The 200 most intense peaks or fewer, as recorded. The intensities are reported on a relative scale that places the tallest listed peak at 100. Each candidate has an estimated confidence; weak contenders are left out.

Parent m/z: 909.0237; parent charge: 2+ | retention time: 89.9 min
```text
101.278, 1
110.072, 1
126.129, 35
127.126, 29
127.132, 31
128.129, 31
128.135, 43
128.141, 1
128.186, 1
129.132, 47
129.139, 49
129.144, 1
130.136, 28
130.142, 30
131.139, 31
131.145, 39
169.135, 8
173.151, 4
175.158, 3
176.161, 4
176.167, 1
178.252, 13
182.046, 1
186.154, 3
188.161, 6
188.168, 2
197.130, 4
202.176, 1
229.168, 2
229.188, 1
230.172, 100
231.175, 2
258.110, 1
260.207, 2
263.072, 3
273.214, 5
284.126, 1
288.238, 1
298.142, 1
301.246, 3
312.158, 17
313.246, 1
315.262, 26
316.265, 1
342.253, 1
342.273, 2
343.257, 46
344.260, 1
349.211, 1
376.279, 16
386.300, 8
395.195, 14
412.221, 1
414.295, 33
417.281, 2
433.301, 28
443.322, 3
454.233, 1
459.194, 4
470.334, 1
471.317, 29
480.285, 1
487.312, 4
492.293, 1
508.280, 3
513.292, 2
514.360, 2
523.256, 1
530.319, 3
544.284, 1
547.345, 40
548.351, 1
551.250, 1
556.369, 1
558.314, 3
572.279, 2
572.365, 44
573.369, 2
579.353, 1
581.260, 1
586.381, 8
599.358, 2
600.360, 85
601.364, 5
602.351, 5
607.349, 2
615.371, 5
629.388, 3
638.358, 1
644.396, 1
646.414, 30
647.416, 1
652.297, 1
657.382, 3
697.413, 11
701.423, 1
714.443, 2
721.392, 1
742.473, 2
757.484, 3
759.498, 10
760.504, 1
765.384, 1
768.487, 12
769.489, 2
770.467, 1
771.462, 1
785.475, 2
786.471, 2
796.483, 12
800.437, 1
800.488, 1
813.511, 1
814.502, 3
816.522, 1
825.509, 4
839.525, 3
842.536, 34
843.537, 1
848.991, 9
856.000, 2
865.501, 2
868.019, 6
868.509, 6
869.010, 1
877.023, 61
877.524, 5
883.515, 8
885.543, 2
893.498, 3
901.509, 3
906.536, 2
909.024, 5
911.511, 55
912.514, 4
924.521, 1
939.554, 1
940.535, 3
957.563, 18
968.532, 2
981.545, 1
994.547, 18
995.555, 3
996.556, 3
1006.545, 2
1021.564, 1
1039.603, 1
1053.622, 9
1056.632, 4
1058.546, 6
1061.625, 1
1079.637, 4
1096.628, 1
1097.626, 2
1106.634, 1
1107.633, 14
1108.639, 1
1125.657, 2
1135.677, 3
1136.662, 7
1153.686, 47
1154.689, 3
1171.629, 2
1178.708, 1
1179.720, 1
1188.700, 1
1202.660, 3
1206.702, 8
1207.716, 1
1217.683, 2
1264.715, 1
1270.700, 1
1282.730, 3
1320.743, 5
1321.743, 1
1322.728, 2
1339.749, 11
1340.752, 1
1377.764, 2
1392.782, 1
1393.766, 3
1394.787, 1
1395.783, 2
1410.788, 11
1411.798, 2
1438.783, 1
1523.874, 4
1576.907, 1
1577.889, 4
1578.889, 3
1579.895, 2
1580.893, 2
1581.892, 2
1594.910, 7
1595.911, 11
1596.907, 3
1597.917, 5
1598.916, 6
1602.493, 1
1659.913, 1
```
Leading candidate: [TMT6plex]-LAGEPVDM[Oxidation]IVNGK[TMT6plex]
Est. probability: 99%
Modified residues: a TMT 6/10/11-plex tag on the N-terminus, oxidation on M8 and a TMT 6/10/11-plex tag on K13
Formula: C74[13C]8H139N17[15N]2O24S
Calculated mass: 1816.0170 Da
Bonds covered: 12 of 12
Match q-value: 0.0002
Observed mass: 1816.033 Da
Order taken from the database: none
Peak assignments:
ion	m/z
y1	376.28
y2	433.30
y3	547.35
y4	646.41
y5	759.50
y6	906.54
y7	1021.56
y9	1217.68
b1	343.26
b2	414.30
b3	471.32
b4	600.36
b5	697.41
b6	796.48
b7	911.51
b8	1058.55
b9	1171.63
b10	1270.70
y3-NH3	530.32
y4-NH3	629.39
y5-NH3	742.47
y6-CH4SO	842.54
y7-CH4SO	957.56
y8-CH4SO	1056.63
y9-CH4SO	1153.69
y10-CH4SO	1282.73
y11-CH4SO	1339.75
y12-CH4SO	1410.79
b7-H2O	893.50
b8-CH4SO	994.55
b9-CH4SO	1107.63
b10-CH4SO	1206.70
b11-CH4SO	1320.74
b12-CH4SO	1377.76
a1	315.26
a2	386.30
a3	443.32
a4	572.37
a6	768.49
a7	883.52
precursor-CH4SO++	877.02
precursor++	909.02
internal-PV-CO	169.14
internal-PV	197.13
internal-AGE	258.11
internal-DM[Oxidation]	263.07
internal-GEP	284.13
internal-PVD	312.16
internal-PVDM[Oxidation]	459.19
internal-PVDM[Oxidation]I	572.28
cleaved tag	230.17
tag reporter	126.13
tag reporter	127.13
tag reporter	127.13
tag reporter	128.13
tag reporter	128.14
tag reporter	128.14
tag reporter	129.13
tag reporter	129.14
tag reporter	129.14
tag reporter	130.14
tag reporter	130.14
tag reporter	131.14
tag reporter	131.15
cleaved tag isotope	231.18
a1 isotope	316.27
b1 isotope	344.26
y3 isotope	548.35
a4 isotope	573.37
b4 isotope	601.36
y4 isotope	647.42
y5 isotope	760.50
a6 isotope	769.49
y6-CH4SO isotope	843.54
precursor-CH4SO++ isotope	877.52
b7 isotope	912.51
b8-CH4SO isotope	995.56
b8-CH4SO 2nd isotope	996.56
b9-CH4SO isotope	1108.64
y9-CH4SO isotope	1154.69
b11-CH4SO isotope	1321.74
y11-CH4SO isotope	1340.75
y12-CH4SO isotope	1411.80

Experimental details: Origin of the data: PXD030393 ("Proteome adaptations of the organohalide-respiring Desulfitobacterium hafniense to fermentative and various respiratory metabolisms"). Species: Desulfitobacterium hafniense DCB-2. The sample: strain: DCB-2; material: cells; extract: OFF-Gel peptide fraction; fraction: 02. The protease used was trypsin. The instrument in this experiment was Orbitrap Fusion Lumos; ions were fragmented by HCD.